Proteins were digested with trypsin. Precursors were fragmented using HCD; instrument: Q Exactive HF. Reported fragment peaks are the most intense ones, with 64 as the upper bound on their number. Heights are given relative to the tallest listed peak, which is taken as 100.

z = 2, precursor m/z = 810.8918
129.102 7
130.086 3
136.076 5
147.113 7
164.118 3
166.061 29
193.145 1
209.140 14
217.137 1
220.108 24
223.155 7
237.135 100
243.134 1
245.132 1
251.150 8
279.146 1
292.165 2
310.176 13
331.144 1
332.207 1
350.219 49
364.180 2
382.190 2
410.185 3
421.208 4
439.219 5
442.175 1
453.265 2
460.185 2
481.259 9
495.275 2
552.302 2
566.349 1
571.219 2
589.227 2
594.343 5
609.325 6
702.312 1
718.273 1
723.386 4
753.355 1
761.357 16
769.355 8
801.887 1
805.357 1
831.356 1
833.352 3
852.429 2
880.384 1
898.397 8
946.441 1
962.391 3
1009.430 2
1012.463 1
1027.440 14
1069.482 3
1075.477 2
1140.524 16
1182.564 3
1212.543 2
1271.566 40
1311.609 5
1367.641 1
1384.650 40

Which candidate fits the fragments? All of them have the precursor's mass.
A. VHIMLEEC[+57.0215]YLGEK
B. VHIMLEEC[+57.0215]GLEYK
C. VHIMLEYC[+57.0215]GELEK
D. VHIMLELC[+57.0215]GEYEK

B - VHIMLEEC[+57.0215]GLEYK. Looking at matched b and y ions, we get 16 for A, 22 for B, 12 for C and 14 for D.

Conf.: 99%
Identified fragments:
mz,ion
147.113,y(1)
310.176,y(2)
439.219,y(3)
552.302,y(4)
609.325,y(5)
769.355,y(6)
898.397,y(7)
1027.440,y(8)
1140.524,y(9)
1271.566,y(10)
1384.650,y(11)
761.357,y(12)++
237.135,b(2)
350.219,b(3)
481.259,b(4)
594.343,b(5)
723.386,b(6)
852.429,b(7)
1012.463,b(8)
1069.482,b(9)
1182.564,b(10)
1311.609,b(11)
129.102,y(1)-H2O
130.086,y(1)-NH3
292.165,y(2)-H2O
421.208,y(3)-H2O
880.384,y(7)-H2O
1009.430,y(8)-H2O
332.207,b(3)-H2O
209.140,a(2)
453.265,a(4)
566.349,a(5)
801.887,prec-H2O++
217.137,int(IM-CO)
223.155,int(HI-CO)
243.134,int(LE)
245.132,int(IM)
251.150,int(HI)
331.144,int(C[+57.0215]GL)
382.190,int(HIM)
460.185,int(EC[+57.0215]GL)
495.275,int(HIML)
136.076,imm. Y